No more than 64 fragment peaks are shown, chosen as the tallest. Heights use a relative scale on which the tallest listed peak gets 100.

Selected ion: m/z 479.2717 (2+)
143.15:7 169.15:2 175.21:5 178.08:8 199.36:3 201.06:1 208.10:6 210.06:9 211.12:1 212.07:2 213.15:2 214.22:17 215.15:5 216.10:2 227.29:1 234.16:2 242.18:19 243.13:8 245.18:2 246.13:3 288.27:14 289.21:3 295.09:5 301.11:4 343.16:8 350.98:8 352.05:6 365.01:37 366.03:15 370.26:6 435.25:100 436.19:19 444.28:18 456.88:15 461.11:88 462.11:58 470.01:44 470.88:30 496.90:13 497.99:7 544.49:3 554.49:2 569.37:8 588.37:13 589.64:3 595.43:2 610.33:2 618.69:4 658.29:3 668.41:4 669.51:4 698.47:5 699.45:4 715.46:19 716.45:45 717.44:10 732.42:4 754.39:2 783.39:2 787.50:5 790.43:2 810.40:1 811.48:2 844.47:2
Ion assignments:
mz,ion
588.37,y6
716.45,y7
787.50,y8
242.18,b2
370.26,b3
554.49,b5
754.39,b7
811.48,b8
698.47,y7-H2O
143.15,a1
214.22,a2
470.01,parent-H2O²⁺
717.44,y7 isotope
Top candidate: [Carbamidomethyl]-LAQSPTVGK
Probability: 65%
Other contenders: another sequence or form 35%

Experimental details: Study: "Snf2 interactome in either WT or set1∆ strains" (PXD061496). Organism(s): Saccharomyces cerevisiae. The peptides come from proteins digested with trypsin. Tandem mass spectra were obtained on Orbitrap Fusion. MS2 resolution: low (0.5 m/z tolerance).